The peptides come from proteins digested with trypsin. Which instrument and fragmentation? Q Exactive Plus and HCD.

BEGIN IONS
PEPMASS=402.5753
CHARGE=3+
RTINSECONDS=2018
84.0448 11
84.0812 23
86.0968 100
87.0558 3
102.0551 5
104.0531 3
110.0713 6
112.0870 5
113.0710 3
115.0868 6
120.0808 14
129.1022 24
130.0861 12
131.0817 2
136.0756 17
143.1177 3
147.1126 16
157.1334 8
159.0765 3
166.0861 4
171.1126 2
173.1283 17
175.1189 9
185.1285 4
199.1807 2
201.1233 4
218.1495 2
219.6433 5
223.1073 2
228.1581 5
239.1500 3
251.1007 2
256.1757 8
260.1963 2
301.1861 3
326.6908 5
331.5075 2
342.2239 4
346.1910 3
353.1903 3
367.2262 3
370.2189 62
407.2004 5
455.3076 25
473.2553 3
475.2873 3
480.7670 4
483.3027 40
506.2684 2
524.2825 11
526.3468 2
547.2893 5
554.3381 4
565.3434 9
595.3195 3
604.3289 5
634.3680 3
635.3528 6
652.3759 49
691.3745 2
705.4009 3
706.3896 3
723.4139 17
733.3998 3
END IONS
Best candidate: RVNIASYRVK [99%]
Modifications: none
Calculated monoisotopic mass: 1204.7040 Da
Precursor error: +0.0 ppm
Intensity explained: 79%
Backbone bonds with an ion: 7 of 9
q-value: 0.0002
Measured neutral mass: 1204.704 Da
Annotation: immonium L/I 86.0968; b3 370.2189; y5 652.3759; b4 483.3027; a4 455.3076; y1-18 129.1022; immonium K-17 84.0812; y6 723.4139; immonium Y 136.0756; y1 147.1126; b2-17(2+) 120.0808; y1-17 130.0861; y4 565.3434; b2 256.1757; IA-28 internal 157.1334; y5-17 635.3528; y5(2+) 326.6908; immonium R-17 112.0870; SYR internal 407.2004; IA internal 185.1285; b5 554.3381; a3 342.2239; b8(2+) 480.7670; immonium N 87.0558; y5-18 634.3680; y6-18 705.4009; b2-17 239.1500; y6-17 706.3896; b3-17 353.1903; AS internal 159.0765; SY-28 internal 223.1073; SYRV internal 506.2684; a5 526.3468; SY internal 251.1007; AS-28 internal 131.0817